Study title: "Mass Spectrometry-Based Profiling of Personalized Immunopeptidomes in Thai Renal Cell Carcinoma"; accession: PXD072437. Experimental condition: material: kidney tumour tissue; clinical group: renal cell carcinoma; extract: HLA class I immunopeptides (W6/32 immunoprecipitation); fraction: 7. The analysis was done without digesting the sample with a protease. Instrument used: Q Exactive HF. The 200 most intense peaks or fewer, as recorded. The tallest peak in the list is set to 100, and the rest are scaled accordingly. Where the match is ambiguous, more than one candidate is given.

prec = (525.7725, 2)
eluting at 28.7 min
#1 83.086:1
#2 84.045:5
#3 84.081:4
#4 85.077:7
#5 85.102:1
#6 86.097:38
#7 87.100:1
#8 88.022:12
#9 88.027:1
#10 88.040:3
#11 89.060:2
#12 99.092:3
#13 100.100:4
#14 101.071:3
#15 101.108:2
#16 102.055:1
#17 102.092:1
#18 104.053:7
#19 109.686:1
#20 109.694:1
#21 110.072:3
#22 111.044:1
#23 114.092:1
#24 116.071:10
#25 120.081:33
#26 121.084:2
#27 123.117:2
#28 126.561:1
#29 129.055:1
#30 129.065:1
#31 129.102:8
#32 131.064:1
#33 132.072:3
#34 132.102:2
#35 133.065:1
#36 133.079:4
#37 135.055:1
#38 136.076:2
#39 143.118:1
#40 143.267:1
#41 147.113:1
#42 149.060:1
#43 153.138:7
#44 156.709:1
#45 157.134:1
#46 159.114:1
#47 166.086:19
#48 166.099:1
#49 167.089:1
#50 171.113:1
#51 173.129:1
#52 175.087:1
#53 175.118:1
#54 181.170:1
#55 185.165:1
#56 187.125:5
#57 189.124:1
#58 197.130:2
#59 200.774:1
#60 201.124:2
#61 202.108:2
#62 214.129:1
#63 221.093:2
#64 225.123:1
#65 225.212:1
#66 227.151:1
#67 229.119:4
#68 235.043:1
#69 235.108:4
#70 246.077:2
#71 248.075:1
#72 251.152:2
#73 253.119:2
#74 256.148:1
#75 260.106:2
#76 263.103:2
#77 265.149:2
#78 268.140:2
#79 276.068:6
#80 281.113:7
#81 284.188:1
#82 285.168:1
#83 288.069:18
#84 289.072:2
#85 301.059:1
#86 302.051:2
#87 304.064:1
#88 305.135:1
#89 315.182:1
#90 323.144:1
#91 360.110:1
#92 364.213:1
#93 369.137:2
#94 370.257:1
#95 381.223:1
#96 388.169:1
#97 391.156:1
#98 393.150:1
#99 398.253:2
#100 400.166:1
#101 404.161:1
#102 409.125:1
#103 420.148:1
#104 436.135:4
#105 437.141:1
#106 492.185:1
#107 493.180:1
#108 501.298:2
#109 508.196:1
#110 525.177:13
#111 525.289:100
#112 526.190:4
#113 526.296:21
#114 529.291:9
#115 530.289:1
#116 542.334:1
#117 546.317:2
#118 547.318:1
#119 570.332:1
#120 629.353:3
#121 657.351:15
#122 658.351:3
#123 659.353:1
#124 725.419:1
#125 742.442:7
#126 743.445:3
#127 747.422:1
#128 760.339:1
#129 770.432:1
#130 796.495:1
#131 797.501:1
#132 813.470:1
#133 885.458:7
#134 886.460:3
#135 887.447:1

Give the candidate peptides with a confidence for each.
1. GRALMQLDF 99%

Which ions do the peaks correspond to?
84.045 = imm(Q-NH3) | 86.097 = imm(L/I) | 87.100 = imm(L/I) M+1 | 88.040 = imm(D) | 101.071 = imm(Q) | 104.053 = imm(M) | 120.081 = imm(F) | 121.084 = imm(F) M+1 | 166.086 = y(1)+ | 167.089 = y(1)+ M+1 | 201.124 = int LD-CO | 214.129 = b(2)+ | 229.119 = int LD | 260.106 = int MQ | 263.103 = y(2)-H2O+ | 265.149 = b(5)++ | 268.140 = b(3)-NH3+ | 281.113 = y(2)+ | 285.168 = b(3)+ | 370.257 = a(4)+ | 381.223 = b(4)-NH3+ | 398.253 = b(4)+ | 501.298 = a(5)+ | 529.291 = b(5)+ | 629.353 = a(6)+ | 657.351 = b(6)+ | 658.351 = b(6)+ M+1 | 659.353 = b(6)+ M+2 | 742.442 = a(7)+ | 743.445 = a(7)+ M+1 | 770.432 = b(7)+ | 885.458 = b(8)+ | 886.460 = b(8)+ M+1

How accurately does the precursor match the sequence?
Error in ppm: -2.2 (calculated m/z 525.7737).

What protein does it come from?
Syndetin (VPS50, Q96JG6), residues 873 to 881.